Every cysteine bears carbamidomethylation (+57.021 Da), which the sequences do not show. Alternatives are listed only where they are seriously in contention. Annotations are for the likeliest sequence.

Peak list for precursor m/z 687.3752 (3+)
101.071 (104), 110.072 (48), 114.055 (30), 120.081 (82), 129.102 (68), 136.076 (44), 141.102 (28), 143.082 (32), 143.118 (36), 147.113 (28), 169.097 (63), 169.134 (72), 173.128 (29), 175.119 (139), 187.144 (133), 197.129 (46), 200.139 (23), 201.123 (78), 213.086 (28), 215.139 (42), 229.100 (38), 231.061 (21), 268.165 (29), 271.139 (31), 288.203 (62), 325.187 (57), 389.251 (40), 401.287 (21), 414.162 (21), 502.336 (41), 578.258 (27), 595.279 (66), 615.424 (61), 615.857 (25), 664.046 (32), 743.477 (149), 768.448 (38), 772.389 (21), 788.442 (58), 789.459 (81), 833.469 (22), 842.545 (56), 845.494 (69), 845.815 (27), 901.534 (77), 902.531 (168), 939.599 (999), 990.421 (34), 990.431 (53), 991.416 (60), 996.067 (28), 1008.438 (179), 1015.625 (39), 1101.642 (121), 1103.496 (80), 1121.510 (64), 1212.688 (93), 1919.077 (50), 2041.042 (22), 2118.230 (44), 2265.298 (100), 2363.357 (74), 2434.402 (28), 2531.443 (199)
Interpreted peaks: 175.119: y1 +R, 288.203: y2 +I, 389.251: y3 +T, 502.336: y4 +L, 615.424: y5 +L, 743.477: y6 +Q, 842.545: y7 +V, 939.599: y8 +P, 595.279: b5, 1008.438: b9, 578.258: b5-NH3, 990.431: b9-H2O, 991.416: b9-NH3, 101.071: a1, 169.134: internal PV-CO, 173.128: internal LS-CO, 187.144: internal LT-CO, 197.129: internal PV, 201.123: internal LS, 213.086: internal PD, 215.139: internal LT, 325.187: internal NLP, 414.162: internal PDSN, 110.072: immonium H
Peptide: QHELSPDSNLPVQLLTIR
Conf.: secure
Precursor error: -1.2 ppm
Cleavages seen: 10 of 17
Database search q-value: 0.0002
Source protein: E3 ubiquitin-protein ligase TM129 (TMEM129, A0AVI4)
Residues: 196-213
Species: Homo sapiens

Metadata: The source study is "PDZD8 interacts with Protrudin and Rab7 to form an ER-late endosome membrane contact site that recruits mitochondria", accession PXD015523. The biological material was derived from Homo sapiens. DSP-crosslinked HCT116 lysates; antibody pull-down on protein G magnetic beads, on-column trypsin digestion, C18 StageTips; 50 cm PepMap column, 140 min gradient, Q Exactive Plus, data-dependent top-10 HCD; MaxQuant/Andromeda peak lists. Experimental condition: strain: HCT116; material: cells; treatment: DSP crosslinking; extract: immunoprecipitation, on-bead tryptic digest. Digestion was done with trypsin. Note that the instrument was Q Exactive Plus. Charge deconvolution was applied to those fragments whose charge was readable.